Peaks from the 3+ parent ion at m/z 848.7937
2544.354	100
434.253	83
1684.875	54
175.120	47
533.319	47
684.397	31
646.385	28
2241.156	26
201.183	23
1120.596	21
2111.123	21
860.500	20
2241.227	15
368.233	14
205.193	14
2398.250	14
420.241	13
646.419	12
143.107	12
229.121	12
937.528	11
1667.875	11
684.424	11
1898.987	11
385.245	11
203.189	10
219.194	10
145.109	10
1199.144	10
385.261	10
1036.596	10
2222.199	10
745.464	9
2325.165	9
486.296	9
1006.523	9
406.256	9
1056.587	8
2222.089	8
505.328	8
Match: (+304.21)-EVLVDQNQNFVNRPTTPIR, secure
Theoretical neutral mass: 2543.3763 Da; Bond coverage: 9 of 18; Species: Felis catus
Peak labels: 175.120 y(1), 368.233 y(3)-NH3, 385.261 y(3), 406.256 a(1), 434.253 b(1), 486.296 y(4), 505.328 a(2), 533.319 b(2), 646.419 b(3), 684.397 y(6), 745.464 b(4), 860.500 b(5), 937.528 y(8)-NH3, 1006.523 y(17)²⁺, 1036.596 y(9)-NH3, 1120.596 b(17)-NH3²⁺, 1667.875 y(14)-NH3, 1684.875 y(14), 1898.987 y(16), 2111.123 y(18), 2544.354 prec

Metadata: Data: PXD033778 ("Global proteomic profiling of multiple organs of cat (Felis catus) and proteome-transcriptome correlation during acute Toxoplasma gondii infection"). Organism of origin: Felis catus. The sample: time: 7 days post-infection. The proteins were cleaved with trypsin. Spectra were acquired on TripleTOF 5600.